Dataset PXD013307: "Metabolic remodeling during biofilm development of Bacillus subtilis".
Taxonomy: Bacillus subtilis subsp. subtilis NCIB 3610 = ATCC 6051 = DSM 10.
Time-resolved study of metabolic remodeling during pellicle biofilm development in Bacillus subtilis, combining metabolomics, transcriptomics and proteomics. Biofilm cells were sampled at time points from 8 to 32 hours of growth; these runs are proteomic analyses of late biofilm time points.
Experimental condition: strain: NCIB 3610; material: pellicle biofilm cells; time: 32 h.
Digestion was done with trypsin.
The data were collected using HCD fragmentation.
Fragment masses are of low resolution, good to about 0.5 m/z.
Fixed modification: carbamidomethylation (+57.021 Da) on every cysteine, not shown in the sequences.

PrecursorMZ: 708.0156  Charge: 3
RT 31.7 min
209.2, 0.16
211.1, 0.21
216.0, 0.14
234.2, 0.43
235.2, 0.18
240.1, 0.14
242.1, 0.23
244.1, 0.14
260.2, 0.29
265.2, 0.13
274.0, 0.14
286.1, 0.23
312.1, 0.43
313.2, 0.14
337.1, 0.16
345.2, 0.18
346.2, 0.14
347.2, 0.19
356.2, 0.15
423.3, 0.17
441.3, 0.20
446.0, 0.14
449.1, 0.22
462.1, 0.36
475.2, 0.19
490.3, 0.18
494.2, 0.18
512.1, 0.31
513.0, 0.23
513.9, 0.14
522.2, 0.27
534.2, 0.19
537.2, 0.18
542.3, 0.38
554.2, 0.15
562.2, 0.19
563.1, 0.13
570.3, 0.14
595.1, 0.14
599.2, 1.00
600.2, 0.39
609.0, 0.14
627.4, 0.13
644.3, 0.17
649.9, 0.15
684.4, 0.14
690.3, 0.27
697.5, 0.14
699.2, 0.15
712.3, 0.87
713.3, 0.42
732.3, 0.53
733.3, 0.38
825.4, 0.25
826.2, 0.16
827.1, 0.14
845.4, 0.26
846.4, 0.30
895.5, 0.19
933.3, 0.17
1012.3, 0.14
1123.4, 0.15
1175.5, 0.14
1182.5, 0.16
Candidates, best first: {"LGNGFHAETESGPLISAEHR": 0.99}
Molecular formula: C91H140N28O31
Calculated mass: 2121.0239 Da
Precursor mass error: +0.5 ppm
Share of listed intensity explained: 24%
Bonds covered: 7 of 19
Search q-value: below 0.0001
Taxon: Bacillus subtilis
Observed mass: 2121.025 Da
Order not shown by the fragments: L1-E10, G12-P13, A17-E18, H19-R20
Ion assignments: 599.2 y5; 712.3 y6; 312.1 y2; 600.2 y5 iso1; 512.1 y4; 825.4 y7; 534.2 y10^2+; 490.3 y9^2+